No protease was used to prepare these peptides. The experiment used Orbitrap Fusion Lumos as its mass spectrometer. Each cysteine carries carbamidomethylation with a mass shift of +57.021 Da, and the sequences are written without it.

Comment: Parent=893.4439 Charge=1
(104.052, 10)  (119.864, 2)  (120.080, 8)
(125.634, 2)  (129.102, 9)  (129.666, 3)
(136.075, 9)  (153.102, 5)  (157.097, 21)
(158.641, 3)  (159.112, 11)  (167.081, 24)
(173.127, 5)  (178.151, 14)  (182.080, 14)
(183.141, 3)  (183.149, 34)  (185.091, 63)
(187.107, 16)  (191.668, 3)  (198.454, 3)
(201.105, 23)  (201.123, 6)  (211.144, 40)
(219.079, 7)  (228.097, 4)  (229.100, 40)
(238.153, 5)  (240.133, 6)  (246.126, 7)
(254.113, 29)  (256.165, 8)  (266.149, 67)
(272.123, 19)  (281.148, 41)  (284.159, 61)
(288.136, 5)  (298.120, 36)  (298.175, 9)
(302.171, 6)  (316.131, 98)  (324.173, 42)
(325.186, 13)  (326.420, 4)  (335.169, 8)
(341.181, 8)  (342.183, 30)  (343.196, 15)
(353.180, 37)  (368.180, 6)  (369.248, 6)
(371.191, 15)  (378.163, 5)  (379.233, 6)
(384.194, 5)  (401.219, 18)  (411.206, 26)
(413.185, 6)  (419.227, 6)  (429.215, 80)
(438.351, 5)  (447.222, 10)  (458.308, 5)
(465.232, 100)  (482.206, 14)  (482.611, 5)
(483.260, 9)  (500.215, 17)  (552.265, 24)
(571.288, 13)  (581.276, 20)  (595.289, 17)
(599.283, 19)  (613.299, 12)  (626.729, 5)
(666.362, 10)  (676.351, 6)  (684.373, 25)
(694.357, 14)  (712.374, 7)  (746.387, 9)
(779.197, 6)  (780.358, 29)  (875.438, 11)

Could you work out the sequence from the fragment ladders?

In neutral form, the 1+ precursor at m/z 893.4439 has a mass of 892.437 Da.

y ladder as read from the C-terminus, with water plus a proton (19.018) as the base:
y1 182.080: +163.062 = Y
y2 281.148: +99.068 = V
y3 368.180: +87.032 = S
y4 465.232: +97.052 = P
y5 552.265: +87.033 = S
y7 780.358: +228.093 = maybe D + L/I, or E + V, or M + P, or N + N; order not shown
End of the y ladder to MH+: 113.09 = L/I

Beginning at a proton (1.007), read the b ions from the N-terminus:
b2 211.144: +210.137 = maybe L/I + P; order not shown
b3 342.183: +131.039 = M
b4 429.215: +87.032 = S
b6 613.299: +184.084 = maybe P + S; order not shown
b7 712.374: +99.075 = V
Mass difference, last b ion to MH+ minus H2O: 163.06 = Y

b 211.144 plus y 780.358 differs from the neutral mass plus two protons by 97.05 = P

The spectrum is assigned to LPMSPSVY, calculated mass 892.436 Da. Note that the steps do not separate L from I.

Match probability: 99%
Peak identities: 465.232 is y4 | 316.131 is internal-PMS | 429.215 is b4 | 266.149 is internal-PSV-H2O | 284.159 is internal-PSV | 281.148 is y2 | 211.144 is b2 | 298.120 is internal-PMS-H2O | 183.149 is a2 | 342.183 is b3 | 254.113 is internal-SPS-H2O | 780.358 is y7 | 411.206 is b4-H2O | 684.373 is a7 | 552.265 is y5 | 272.123 is internal-SPS | 599.283 is internal-PMSPSV | 401.219 is a4 | 500.215 is internal-PMSPS | 595.289 is b6-H2O | 371.191 is internal-SPSV | 694.357 is b7-H2O | 182.080 is y1 | 613.299 is b6 | 104.052 is imm(M) | 447.222 is y4-H2O | 136.075 is imm(Y) | 712.374 is b7 | 368.180 is y3 | 413.185 is internal-PMSP